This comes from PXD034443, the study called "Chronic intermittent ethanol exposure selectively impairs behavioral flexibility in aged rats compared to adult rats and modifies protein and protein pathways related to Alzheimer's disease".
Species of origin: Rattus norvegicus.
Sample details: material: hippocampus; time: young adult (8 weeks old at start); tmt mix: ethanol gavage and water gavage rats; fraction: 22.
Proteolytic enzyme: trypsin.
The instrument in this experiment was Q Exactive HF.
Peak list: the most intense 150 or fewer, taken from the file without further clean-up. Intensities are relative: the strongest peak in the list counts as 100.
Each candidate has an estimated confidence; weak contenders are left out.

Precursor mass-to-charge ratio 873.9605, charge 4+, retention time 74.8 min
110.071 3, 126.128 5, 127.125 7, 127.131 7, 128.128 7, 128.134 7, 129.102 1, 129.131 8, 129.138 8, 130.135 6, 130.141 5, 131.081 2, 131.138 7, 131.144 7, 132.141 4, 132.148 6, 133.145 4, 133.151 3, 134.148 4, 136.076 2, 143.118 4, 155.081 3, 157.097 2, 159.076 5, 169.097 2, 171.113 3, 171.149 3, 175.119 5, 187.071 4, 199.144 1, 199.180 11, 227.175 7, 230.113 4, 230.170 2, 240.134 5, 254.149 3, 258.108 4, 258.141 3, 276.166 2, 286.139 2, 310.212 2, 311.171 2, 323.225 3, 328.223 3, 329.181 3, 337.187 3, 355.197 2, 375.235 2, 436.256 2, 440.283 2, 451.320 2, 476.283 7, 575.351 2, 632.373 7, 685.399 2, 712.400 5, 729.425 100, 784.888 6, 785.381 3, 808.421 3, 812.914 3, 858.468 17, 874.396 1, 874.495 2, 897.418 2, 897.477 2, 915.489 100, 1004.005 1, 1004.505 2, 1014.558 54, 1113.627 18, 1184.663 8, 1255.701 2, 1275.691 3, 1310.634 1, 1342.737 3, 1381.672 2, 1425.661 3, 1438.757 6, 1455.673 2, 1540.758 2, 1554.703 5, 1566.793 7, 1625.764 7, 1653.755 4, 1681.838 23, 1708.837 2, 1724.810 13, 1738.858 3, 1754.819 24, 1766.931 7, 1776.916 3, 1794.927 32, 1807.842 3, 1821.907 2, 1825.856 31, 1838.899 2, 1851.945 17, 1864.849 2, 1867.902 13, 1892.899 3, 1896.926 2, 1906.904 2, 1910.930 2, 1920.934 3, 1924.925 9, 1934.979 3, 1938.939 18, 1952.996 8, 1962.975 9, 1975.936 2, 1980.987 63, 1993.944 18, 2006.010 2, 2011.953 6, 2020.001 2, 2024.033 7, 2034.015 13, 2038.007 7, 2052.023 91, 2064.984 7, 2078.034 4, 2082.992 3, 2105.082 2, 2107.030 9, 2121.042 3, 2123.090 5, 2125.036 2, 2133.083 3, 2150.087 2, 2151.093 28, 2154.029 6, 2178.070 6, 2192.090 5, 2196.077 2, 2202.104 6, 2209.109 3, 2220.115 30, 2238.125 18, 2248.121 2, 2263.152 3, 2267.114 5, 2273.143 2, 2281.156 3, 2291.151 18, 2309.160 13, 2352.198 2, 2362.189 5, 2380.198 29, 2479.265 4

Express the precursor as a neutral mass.
Neutral mass: 3491.813 Da; formula: (m/z − 1.00728) × 4.

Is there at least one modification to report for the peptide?
Yes: a TMTpro tag on the N-terminus.

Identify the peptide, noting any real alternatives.
(tmtpro)-ILTVEDHYYEGGIGEAVSAAVVGEPGVTVTR - secure, 99%

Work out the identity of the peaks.
| m/z | ion |
|---|---|
| 729.425 | y7 |
| 915.489 | y9 |
| 2052.023 | b16 |
| 1980.987 | b15 |
| 1014.558 | y10 |
| 1794.927 | b13 |
| 2220.115 | b18-H2O |
| 2380.198 | b20 |
| 2151.093 | b17 |
| 1681.838 | b12 |
| 2291.151 | b19-H2O |
| 1113.627 | y11 |
| 2238.125 | b18 |
| 858.468 | y8 |
| 1851.945 | b14 |
| 2034.015 | b16-H2O |
| 2309.160 | b19 |
| 1962.975 | b15-H2O |
| 1184.663 | y12 |
| 129.138 | reporter ion |
| 129.131 | reporter ion |
| 1952.996 | a15 |
| 1766.931 | a13 |
| 2024.033 | a16 |
| 128.128 | reporter ion |
| 127.125 | reporter ion |
| 128.134 | reporter ion |
| 632.373 | y6 |
| 131.138 | reporter ion |
| 476.283 | y4 |
| 131.144 | reporter ion |
| 127.131 | reporter ion |
| 1438.757 | b9 |
| 132.148 | reporter ion |
| 130.135 | reporter ion |
| 175.119 | y1 |
| 2123.090 | a17 |
| 126.128 | reporter ion |
| 159.076 | internal SA |
| 712.400 | y7-NH3 |
| 130.141 | reporter ion |
| 2362.189 | b20-H2O |
| 143.118 | internal GI-CO |
| 230.113 | internal SAA |
| 187.071 | internal EG |
| 258.108 | internal GEA |
| 2479.265 | b21 |
| 134.148 | reporter ion |
| 133.145 | reporter ion |
| 132.141 | reporter ion |
| 329.181 | internal AVSA |
| 2281.156 | a19 |
| 2133.083 | b17-H2O |
| 1342.737 | y14 |
| 155.081 | internal PG |
| 1275.691 | b8 |
| 254.149 | internal PGV |
| 812.914 | b11++ |
| 110.071 | Imm-H |
| 171.149 | internal VV-CO |
| 133.151 | reporter ion |
| 1776.916 | b13-H2O |
| 171.113 | internal GI |
| 1255.701 | y13 |
| 897.477 | y9-H2O |
| 131.081 | internal SA-CO |
| 575.351 | y5 |
| 276.166 | y2 |
| 286.139 | internal VGE |
| 157.097 | internal VG |
| 1381.672 | y27++ |
| 2352.198 | a20 |
| 136.076 | Imm-Y |
| 355.197 | internal PGVT |
| 375.235 | y3 |
| 199.144 | internal VV |
| 129.102 | internal VG-CO |

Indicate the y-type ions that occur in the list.
y1, y2, y3, y4, y5, y6, y7, y8, y9, y10, y11, y12, y13, y14 and y27.